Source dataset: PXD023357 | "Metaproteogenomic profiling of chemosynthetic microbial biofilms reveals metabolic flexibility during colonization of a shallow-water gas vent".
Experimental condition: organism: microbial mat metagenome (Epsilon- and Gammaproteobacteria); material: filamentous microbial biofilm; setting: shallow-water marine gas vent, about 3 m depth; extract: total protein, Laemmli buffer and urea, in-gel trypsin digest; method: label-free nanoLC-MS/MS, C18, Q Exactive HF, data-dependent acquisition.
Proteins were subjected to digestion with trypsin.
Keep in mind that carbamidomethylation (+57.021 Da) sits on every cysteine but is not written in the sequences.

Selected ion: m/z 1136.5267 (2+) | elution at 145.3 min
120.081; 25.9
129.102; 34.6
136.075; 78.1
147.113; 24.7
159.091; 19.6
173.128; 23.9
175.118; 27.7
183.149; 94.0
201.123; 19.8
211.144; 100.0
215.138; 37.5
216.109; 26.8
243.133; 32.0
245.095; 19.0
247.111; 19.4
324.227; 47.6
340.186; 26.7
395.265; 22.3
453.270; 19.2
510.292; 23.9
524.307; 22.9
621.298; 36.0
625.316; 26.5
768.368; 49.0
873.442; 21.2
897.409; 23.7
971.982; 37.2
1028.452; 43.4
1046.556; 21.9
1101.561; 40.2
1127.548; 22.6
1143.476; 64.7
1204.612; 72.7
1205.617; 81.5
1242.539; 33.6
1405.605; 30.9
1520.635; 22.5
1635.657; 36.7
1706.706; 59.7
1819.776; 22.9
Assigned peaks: 147.113 = y1 +K | 621.298 = y6 | 768.368 = y7 +F | 1143.476 = y10 +EMD | 1242.539 = y11 +V | 1405.605 = y12 +Y | 1520.635 = y13 +D | 1635.657 = y14 +D | 1706.706 = y15 +A | 1819.776 = y16 +I | 243.133 = b2 +EI | 340.186 = b3 +P | 453.270 = b4 +I | 129.102 = y1-18 | 215.138 = a2 | 183.149 = int IP-28 | 211.144 = int IP | 324.227 = int IPI | 395.265 = int PIIA | 510.292 = int PIIAD | 625.316 = int PIIADD | 120.081 = immonium F | 136.075 = immonium Y
Sequence: EIPIIADDYVEMDFGTGCVK
Posterior probability: 99%
Mods: only the fixed ones
Theoretical neutral mass: 2271.0439 Da
Backbone bonds with an ion: 12 of 19
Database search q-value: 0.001
Observed mass: 2271.039 Da
Order taken from the database: E1-I2, E11-D13, G15-V19